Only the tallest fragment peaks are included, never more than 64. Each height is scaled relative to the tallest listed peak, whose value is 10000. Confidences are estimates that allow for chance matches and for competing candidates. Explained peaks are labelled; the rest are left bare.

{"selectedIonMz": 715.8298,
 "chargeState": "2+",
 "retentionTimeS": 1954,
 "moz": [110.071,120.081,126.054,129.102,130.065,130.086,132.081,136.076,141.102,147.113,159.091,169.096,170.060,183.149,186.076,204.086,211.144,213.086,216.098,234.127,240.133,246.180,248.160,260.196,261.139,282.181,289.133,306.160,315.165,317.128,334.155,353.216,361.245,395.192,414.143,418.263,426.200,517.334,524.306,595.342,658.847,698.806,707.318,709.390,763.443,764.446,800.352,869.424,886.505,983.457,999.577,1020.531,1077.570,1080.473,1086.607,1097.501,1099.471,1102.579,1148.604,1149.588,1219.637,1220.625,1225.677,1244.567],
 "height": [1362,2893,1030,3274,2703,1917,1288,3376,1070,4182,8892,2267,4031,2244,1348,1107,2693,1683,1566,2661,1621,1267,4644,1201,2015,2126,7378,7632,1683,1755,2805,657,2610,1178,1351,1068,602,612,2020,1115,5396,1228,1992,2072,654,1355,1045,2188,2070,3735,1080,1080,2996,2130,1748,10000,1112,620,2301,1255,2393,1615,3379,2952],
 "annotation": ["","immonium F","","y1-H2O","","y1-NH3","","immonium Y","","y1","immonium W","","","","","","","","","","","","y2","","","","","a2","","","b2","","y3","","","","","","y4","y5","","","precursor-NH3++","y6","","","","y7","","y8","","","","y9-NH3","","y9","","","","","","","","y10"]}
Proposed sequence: WFNNC[+57.0215]NAYLTK
Assignment confidence: 99%
PTMs: carbamidomethylation on C5
Molecular formula: C65H91N17O18S
Monoisotopic mass: 1429.6449 Da
Backbone bonds with an ion: 10 of 10
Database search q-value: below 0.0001
Protein match: Aminoacyl tRNA synthase complex-interacting multifunctional protein 2 (NEZAVI_LOCUS12469, A0A9P0HL08)
Residues: 284-294
Order not fixed by the main ion series: none
Further peaks fit a co-eluting peptide: LPAAGSGDMIVATVK, charge 2, m/z 715.39; its peaks: 211.144 = b2 | 246.180 = y2 | 282.181 = b3 | 353.216 = b4 | 418.263 = y4 | 517.334 = y5 | 1020.531 = y10 | 1219.637 = y13

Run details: Species of origin: Nezara viridula. Sample conditions: material: salivary glands; sex and stage: mature female; extract: soluble protein extract, trypsin digest. The proteins underwent trypsin digestion. Mass spectrometer used: Q Exactive Plus.